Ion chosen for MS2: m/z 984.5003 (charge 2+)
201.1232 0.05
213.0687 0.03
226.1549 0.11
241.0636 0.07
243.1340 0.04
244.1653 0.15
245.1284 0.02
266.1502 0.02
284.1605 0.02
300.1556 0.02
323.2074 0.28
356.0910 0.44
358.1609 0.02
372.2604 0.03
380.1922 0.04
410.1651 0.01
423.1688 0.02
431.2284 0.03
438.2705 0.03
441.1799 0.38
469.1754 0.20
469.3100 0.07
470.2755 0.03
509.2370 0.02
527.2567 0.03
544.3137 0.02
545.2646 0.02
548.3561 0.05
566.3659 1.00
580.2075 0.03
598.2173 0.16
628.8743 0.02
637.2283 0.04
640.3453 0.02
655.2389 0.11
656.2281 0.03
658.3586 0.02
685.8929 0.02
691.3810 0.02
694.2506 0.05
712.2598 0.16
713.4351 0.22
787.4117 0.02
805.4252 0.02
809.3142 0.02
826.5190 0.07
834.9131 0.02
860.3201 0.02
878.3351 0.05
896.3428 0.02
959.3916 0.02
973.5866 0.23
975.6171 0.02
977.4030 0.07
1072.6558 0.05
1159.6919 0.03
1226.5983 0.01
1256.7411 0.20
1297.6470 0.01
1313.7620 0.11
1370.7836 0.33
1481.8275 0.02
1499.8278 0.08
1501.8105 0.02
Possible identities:
1. C(pyrocam)PDLEGGPSVFIFPPKPK	0.75
Measured neutral mass: 1966.986 Da
Peak assignments:
201.1232 0.05 <unknown>
213.0687 0.03 <a2>
226.1549 0.11 <y2-H2O>
241.0636 0.07 <b2>
243.1340 0.04 <int LE>
244.1653 0.15 <y2>
245.1284 0.02 <int FP>
266.1502 0.02 <int PSV-H2O>
284.1605 0.02 <int PSV>
300.1556 0.02 <int LEG>
323.2074 0.28 <int PPK>
356.0910 0.44 <b3>
358.1609 0.02 <int DLE>
372.2604 0.03 <y3>
380.1922 0.04 <unknown>
410.1651 0.01 <unknown>
423.1688 0.02 <unknown>
431.2284 0.03 <int PSVF>
438.2705 0.03 <unknown>
441.1799 0.38 <a4>
469.1754 0.20 <b4>
469.3100 0.07 <y4>
470.2755 0.03 <int FPPK>
509.2370 0.02 <unknown>
527.2567 0.03 <unknown>
544.3137 0.02 <int PSVFI>
545.2646 0.02 <unknown>
548.3561 0.05 <unknown>
566.3659 1.00 <y5>
580.2075 0.03 <b5-H2O>
598.2173 0.16 <b5>
628.8743 0.02 <y11^2>
637.2283 0.04 <b6-H2O>
640.3453 0.02 <unknown>
655.2389 0.11 <b6>
656.2281 0.03 <unknown>
658.3586 0.02 <unknown>
685.8929 0.02 <y13^2>
691.3810 0.02 <int PSVFIF>
694.2506 0.05 <b7-H2O>
712.2598 0.16 <b7>
713.4351 0.22 <y6>
787.4117 0.02 <unknown>
805.4252 0.02 <unknown>
809.3142 0.02 <b8>
826.5190 0.07 <y7>
834.9131 0.02 <unknown>
860.3201 0.02 <unknown>
878.3351 0.05 <b9-H2O>
896.3428 0.02 <b9>
959.3916 0.02 <unknown>
973.5866 0.23 <y8>
975.6171 0.02 <unknown>
977.4030 0.07 <b10-H2O>
1072.6558 0.05 <y9>
1159.6919 0.03 <y10>
1226.5983 0.01 <unknown>
1256.7411 0.20 <y11>
1297.6470 0.01 <unknown>
1313.7620 0.11 <y12>
1370.7836 0.33 <y13>
1481.8275 0.02 <y14-H2O>
1499.8278 0.08 <y14>
1501.8105 0.02 <unknown>

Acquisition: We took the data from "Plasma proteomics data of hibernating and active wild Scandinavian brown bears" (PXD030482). This one is from Ursus arctos arctos. Experimental condition: material: blood plasma (EDTA); extract: 50K MWCO filter permeate. Digestion enzyme: trypsin. For these measurements the instrument was Q Exactive HF and fragmentation was done by HCD.